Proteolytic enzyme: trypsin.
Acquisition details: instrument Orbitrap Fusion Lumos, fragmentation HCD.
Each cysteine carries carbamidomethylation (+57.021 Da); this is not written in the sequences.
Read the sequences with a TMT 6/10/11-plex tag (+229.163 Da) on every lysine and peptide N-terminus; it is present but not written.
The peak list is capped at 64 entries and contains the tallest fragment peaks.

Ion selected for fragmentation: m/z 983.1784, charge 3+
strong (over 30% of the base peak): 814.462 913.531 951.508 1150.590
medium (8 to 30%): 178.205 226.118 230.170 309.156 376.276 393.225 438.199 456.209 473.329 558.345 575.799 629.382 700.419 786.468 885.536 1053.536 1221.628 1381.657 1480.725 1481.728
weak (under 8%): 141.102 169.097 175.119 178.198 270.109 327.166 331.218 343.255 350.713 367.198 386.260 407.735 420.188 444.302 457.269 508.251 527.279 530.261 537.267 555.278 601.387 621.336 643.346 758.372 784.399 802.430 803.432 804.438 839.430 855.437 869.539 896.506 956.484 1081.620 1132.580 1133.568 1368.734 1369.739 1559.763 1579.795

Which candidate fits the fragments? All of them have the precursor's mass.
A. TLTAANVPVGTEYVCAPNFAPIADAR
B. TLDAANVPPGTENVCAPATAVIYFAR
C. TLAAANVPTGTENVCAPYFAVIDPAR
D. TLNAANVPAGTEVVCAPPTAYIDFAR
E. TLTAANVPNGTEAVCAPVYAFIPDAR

The peptide is TLNAANVPAGTEVVCAPPTAYIDFAR (D). b and y ion matches: 3 for A, 4 for B, 3 for C, 23 for D and 3 for E.

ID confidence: 99%
What each peak is: {"175.119": "y1 +R", "393.225": "y3 +FA", "508.251": "y4 +D", "621.336": "y5 +I", "784.399": "y6 +Y", "855.437": "y7 +A", "956.484": "y8 +T", "1053.536": "y9 +P", "1150.590": "y10 +P", "575.799": "y10 2+", "1221.628": "y11 +A", "1381.657": "y12 +C", "1480.725": "y13 +V", "1579.795": "y14 +V", "331.218": "b1 +T", "444.302": "b2 +L", "558.345": "b3 +N", "629.382": "b4 +A", "700.419": "b5 +A", "814.462": "b6 +N", "913.531": "b7 +V", "1081.620": "b9 +PA", "1368.734": "b12 +GTE", "1132.580": "y10-H2O", "1133.568": "y10-NH3", "896.506": "b7-NH3", "601.387": "a4", "786.468": "a6", "885.536": "a7", "141.102": "internal-PA-CO", "169.097": "internal-PA", "226.118": "internal-PAG", "327.166": "internal-PAGT", "367.198": "internal-APPT", "456.209": "internal-PAGTE", "530.261": "internal-PPTAY", "555.278": "internal-PAGTEV", "643.346": "internal-PPTAYI", "230.170": "cleaved tag", "1369.739": "b12 isotope", "1481.728": "y13 isotope"}